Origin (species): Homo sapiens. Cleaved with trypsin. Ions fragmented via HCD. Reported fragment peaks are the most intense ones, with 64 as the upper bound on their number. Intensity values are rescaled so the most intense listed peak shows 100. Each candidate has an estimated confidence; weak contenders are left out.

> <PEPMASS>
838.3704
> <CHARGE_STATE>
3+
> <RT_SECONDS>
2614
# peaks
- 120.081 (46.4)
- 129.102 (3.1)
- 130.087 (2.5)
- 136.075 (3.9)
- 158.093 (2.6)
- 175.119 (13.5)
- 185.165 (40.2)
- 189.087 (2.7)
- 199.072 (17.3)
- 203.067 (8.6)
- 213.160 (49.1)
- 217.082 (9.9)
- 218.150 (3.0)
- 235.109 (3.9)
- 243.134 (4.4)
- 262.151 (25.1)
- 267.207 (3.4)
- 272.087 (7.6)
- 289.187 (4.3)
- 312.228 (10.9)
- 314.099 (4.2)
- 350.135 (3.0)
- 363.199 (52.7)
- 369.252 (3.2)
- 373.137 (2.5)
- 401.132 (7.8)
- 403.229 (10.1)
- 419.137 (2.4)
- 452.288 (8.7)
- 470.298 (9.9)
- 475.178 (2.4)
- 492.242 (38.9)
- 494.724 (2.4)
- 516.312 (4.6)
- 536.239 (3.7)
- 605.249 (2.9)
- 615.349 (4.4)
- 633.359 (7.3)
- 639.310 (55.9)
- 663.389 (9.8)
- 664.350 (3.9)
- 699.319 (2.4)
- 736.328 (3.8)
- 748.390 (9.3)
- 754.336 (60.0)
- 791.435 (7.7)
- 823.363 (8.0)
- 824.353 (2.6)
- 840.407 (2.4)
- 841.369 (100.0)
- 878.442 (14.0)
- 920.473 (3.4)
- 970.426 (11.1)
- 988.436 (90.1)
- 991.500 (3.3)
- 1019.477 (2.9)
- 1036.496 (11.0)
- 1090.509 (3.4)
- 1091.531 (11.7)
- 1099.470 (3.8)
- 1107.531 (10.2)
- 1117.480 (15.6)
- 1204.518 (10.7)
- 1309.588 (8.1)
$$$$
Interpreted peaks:
| m/z | ion |
|---|---|
| 175.119 | y1 +R |
| 262.151 | y2 +S |
| 363.199 | y3 +T |
| 492.242 | y4 +E |
| 639.310 | y5 +F |
| 754.336 | y6 +D |
| 841.369 | y7 +S |
| 988.436 | y8 +F |
| 494.724 | y8++ |
| 1117.480 | y9 +E |
| 1204.518 | y10 +S |
| 213.160 | b2 +LV |
| 312.228 | b3 +V |
| 369.252 | b4 +G |
| 470.298 | b5 +T |
| 633.359 | b6 +Y |
| 748.390 | b7 +D |
| 1036.496 | b10 +SSN |
| 1107.531 | b11 +A |
| 1309.588 | b13 +SD |
| 158.093 | y1-NH3 |
| 736.328 | y6-H2O |
| 823.363 | y7-H2O |
| 970.426 | y8-H2O |
| 1099.470 | y9-H2O |
| 452.288 | b5-H2O |
| 615.349 | b6-H2O |
| 1019.477 | b10-NH3 |
| 1090.509 | b11-NH3 |
| 185.165 | a2 |
| 189.087 | internal TS |
| 199.072 | internal SE-H2O |
| 203.067 | internal DS |
| 217.082 | internal SE |
| 235.109 | internal FS |
| 350.135 | internal FSD |
| 120.081 | imm F |
| 136.075 | imm Y |
Shortlist:
* LVVGTYDSSNASDSEFSDFETSR: 99%
Calculated mass: 2512.0878 Da; Precursor error: +0.6 ppm; Intensity explained: 85%; Species: Homo sapiens